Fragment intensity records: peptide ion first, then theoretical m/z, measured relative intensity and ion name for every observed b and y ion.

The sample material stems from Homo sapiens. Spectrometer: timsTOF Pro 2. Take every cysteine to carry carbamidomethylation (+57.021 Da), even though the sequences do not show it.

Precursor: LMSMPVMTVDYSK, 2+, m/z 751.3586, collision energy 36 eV
245.132 Th, 333 = b2
332.164 Th, 639 = b3
397.208 Th, 269 = y3
463.204 Th, 267 = b4
512.235 Th, 546 = y4
611.304 Th, 298 = y5
712.351 Th, 219 = y6
790.366 Th, 190 = b7
843.392 Th, 205 = y7
891.414 Th, 228 = b8
942.460 Th, 207 = y8
1039.513 Th, 999 = y9
1170.553 Th, 186 = y10
1257.585 Th, 168 = y11
1388.626 Th, 21 = y12

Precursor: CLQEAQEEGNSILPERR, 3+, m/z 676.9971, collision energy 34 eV
274.122 Th, 688 = b2
331.220 Th, 735 = y2
402.181 Th, 680 = b3
435.761 Th, 999 = y7(2+)
521.294 Th, 646 = y9(2+)
531.223 Th, 361 = b4
557.315 Th, 445 = y4
585.815 Th, 940 = y10(2+)
602.260 Th, 500 = b5
650.336 Th, 617 = y11(2+)
670.399 Th, 126 = y5
714.365 Th, 575 = y12(2+)
749.884 Th, 634 = y13(2+)
814.405 Th, 991 = y14(2+)
859.361 Th, 180 = b7
878.435 Th, 848 = y15(2+)
934.977 Th, 529 = y16(2+)

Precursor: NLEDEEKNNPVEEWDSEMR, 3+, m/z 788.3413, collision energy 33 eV
306.159 Th, 467 = y2
357.177 Th, 408 = b3
472.204 Th, 719 = b4
522.234 Th, 424 = y4
543.739 Th, 645 = b9(2+)
592.265 Th, 556 = b10(2+)
601.246 Th, 257 = b5
637.261 Th, 529 = y5
639.277 Th, 832 = y10(2+)
641.799 Th, 680 = b11(2+)
696.298 Th, 587 = y11(2+)
706.320 Th, 447 = b12(2+)
730.289 Th, 544 = b6
770.842 Th, 540 = b13(2+)
823.340 Th, 548 = y6
858.384 Th, 303 = b7
881.889 Th, 699 = y14(2+)
946.410 Th, 517 = y15(2+)
952.383 Th, 136 = y7
964.911 Th, 93 = b16(2+)
972.427 Th, 537 = b8
1003.923 Th, 999 = y16(2+)
1068.445 Th, 424 = y17(2+)
1081.426 Th, 385 = y8
1086.470 Th, 762 = b9
1124.987 Th, 610 = y18(2+)
1180.494 Th, 288 = y9
1277.547 Th, 560 = y10

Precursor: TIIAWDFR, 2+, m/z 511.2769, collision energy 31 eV
215.139 Th, 166 = b2
322.187 Th, 818 = y2
328.223 Th, 576 = b3
623.294 Th, 382 = y4
694.331 Th, 652 = y5
807.415 Th, 999 = y6

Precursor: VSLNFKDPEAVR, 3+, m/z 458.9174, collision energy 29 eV
345.224 Th, 345 = y3
407.725 Th, 310 = y7(2+)
474.267 Th, 164 = y4
481.259 Th, 193 = y8(2+)
538.280 Th, 292 = y9(2+)
571.320 Th, 999 = y5
594.822 Th, 330 = y10(2+)
638.338 Th, 215 = y11(2+)
686.347 Th, 500 = y6
689.398 Th, 228 = b6
804.425 Th, 226 = b7
814.442 Th, 356 = y7
961.510 Th, 230 = y8
1075.553 Th, 102 = y9

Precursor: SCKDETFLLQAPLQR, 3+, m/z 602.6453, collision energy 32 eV
303.178 Th, 544 = y2
413.251 Th, 408 = y7(2+)
416.262 Th, 332 = y3
491.221 Th, 601 = b8(2+)
513.314 Th, 735 = y4
584.352 Th, 999 = y5
620.234 Th, 201 = b5
647.311 Th, 368 = b11(2+)
712.410 Th, 969 = y6
721.282 Th, 411 = b6
825.494 Th, 256 = y7
868.351 Th, 275 = b7
981.435 Th, 313 = b8
1094.519 Th, 182 = b9

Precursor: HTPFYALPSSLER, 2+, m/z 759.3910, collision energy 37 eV
239.114 Th, 923 = b2
483.235 Th, 593 = b4
646.298 Th, 415 = b5
688.362 Th, 288 = y6
801.446 Th, 483 = y7
830.420 Th, 461 = b7
872.484 Th, 605 = y8
1035.547 Th, 419 = y9
1279.668 Th, 999 = y11
1380.716 Th, 406 = y12

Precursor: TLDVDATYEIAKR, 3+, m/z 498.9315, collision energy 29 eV
303.214 Th, 658 = y2
330.166 Th, 710 = b3
374.251 Th, 649 = y3
440.748 Th, 742 = y7(2+)
487.335 Th, 299 = y4
583.314 Th, 588 = y10(2+)
616.378 Th, 836 = y5
640.828 Th, 219 = y11(2+)
779.441 Th, 999 = y6
880.489 Th, 299 = y7
951.526 Th, 509 = y8
1066.553 Th, 275 = y9